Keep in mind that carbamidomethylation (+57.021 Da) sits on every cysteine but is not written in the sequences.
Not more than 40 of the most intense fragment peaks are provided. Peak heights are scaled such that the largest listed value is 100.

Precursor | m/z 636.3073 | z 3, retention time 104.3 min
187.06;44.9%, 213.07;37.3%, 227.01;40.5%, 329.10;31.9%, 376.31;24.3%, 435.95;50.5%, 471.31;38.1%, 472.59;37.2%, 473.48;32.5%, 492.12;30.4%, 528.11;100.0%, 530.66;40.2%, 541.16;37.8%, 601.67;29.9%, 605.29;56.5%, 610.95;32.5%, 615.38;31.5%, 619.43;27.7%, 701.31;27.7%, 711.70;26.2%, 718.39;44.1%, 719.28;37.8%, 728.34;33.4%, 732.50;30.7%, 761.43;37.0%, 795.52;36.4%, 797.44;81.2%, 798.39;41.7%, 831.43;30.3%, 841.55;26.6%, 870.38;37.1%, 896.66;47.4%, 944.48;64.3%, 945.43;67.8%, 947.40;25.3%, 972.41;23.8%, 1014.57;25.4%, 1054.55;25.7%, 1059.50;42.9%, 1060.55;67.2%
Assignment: GEESEGFLNPELLETSR
Assignment confidence: good, 90%
Mods: none | Elemental formula: C81H127N21O32 | Calculated monoisotopic mass: 1905.8956 Da | Share of listed intensity explained: 26% | Bond coverage: 6 of 16 | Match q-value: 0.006 | Source protein: E3 ubiquitin-protein ligase RBBP6 (RBBP6, Q7Z6E9) | Organism: Homo sapiens
Labelled peaks:
187.06;44.9% (b2), 213.07;37.3% (unassigned), 227.01;40.5% (unassigned), 329.10;31.9% (unassigned), 376.31;24.3% (unassigned), 435.95;50.5% (unassigned), 471.31;38.1% (unassigned), 472.59;37.2% (y8^2), 473.48;32.5% (unassigned), 492.12;30.4% (y4), 528.11;100.0% (unassigned), 530.66;40.2% (b10^2), 541.16;37.8% (unassigned), 601.67;29.9% (unassigned), 605.29;56.5% (y5), 610.95;32.5% (unassigned), 615.38;31.5% (unassigned), 619.43;27.7% (unassigned), 701.31;27.7% (y6-NH3), 711.70;26.2% (unassigned), 718.39;44.1% (y6), 719.28;37.8% (unassigned), 728.34;33.4% (unassigned), 732.50;30.7% (unassigned), 761.43;37.0% (unassigned), 795.52;36.4% (unassigned), 797.44;81.2% (unassigned), 798.39;41.7% (unassigned), 831.43;30.3% (unassigned), 841.55;26.6% (unassigned), 870.38;37.1% (unassigned), 896.66;47.4% (unassigned), 944.48;64.3% (y8), 945.43;67.8% (unassigned), 947.40;25.3% (unassigned), 972.41;23.8% (unassigned), 1014.57;25.4% (unassigned), 1054.55;25.7% (unassigned), 1059.50;42.9% (unassigned), 1060.55;67.2% (b10)

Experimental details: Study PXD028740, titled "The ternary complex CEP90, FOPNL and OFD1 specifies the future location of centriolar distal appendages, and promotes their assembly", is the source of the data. The sample originates from Homo sapiens. Experimental condition: strain: HEK293 Flp-In T-REx; material: centrosome-nucleus complexes; extract: streptavidin pull-down (BioID). Digestion of the proteins employed trypsin. The measurements used Orbitrap Fusion as the mass spectrometer and CID for fragmentation. Expect fragment mass errors of up to 0.5 m/z.